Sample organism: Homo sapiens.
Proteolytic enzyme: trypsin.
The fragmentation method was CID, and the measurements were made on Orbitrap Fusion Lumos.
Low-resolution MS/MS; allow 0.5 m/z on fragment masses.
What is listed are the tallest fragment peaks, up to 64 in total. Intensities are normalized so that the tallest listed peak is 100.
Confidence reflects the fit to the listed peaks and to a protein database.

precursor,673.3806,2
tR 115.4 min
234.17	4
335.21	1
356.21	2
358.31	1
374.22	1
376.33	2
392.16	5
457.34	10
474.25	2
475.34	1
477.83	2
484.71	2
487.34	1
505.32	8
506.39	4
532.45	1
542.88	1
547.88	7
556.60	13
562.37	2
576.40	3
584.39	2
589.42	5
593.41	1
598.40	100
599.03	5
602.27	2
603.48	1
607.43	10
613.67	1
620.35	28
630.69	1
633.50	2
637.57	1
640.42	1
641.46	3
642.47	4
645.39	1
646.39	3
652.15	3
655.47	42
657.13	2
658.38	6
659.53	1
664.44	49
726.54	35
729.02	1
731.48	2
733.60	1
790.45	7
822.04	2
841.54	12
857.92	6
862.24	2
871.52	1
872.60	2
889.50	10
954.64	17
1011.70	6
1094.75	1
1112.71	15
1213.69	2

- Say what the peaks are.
  664.44 = parent-H2O 2+; 726.54 = b6; 620.35 = y6; 954.64 = b8; 1112.71 = b10; 556.60 = b4; 841.54 = b7; 889.50 = y9; 457.34 = b3; 505.32 = y5; 790.45 = y8; 1011.70 = b9; 392.16 = y4; 234.17 = y2; 872.60 = y9-NH3; 602.27 = y6-H2O; 335.21 = y3

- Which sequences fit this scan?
  (tmt)-GAVVGIDLGTTN, probability 0.99

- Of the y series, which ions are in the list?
  y2, y3, y4, y5, y6, y8 and y9.

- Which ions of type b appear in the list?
  b3, b4, b6, b7, b8, b9 and b10.